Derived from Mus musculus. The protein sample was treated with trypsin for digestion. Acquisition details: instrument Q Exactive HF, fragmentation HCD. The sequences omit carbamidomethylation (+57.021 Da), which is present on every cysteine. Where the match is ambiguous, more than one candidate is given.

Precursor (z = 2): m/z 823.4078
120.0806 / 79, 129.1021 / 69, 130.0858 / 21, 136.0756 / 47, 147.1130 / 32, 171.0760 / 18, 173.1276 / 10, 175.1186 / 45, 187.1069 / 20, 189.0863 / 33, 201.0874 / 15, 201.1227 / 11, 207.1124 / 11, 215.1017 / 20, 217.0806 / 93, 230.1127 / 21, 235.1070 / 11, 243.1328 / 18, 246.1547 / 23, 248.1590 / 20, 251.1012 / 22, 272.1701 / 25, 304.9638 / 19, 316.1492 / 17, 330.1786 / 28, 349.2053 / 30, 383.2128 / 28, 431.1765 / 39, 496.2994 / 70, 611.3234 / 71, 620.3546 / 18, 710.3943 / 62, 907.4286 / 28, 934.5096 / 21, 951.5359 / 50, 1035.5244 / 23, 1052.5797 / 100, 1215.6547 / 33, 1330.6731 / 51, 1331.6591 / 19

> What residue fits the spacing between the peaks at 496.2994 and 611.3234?
The residue matching the gap of 115.0240 is aspartate (D), residue mass 115.0269.

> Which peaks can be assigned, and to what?
1052.5797 (y9), 217.0806 (b2), 611.3234 (y5), 496.2994 (y4), 710.3943 (y6), 1330.6731 (y11), 951.5359 (y8), 136.0756 (Y immonium), 175.1186 (y1), 431.1765 (b4), 189.0863 (a2), 1215.6547 (y10), 383.2128 (y3), 246.1547 (y2), 934.5096 (y8-17), 230.1127 (internal-TQ), 187.1069 (internal-DV-28), 215.1017 (internal-DV), 316.1492 (b3)

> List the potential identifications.
TDVN[Deamidated]YTQLVDLHAR, probability 0.99

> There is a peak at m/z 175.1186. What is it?
m/z 175.1186 is labelled y1, which refers to the last residue (R), charge 1+.

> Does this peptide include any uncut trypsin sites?
There are none.

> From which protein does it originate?
Phospholipid hydroperoxide glutathione peroxidase GPX4 (Gpx4, O70325), residues 76 to 89; it is shared, with other genes numbering 1.

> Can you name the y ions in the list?
y1, y2, y3, y4, y5, y6, y8, y9, y10 and y11.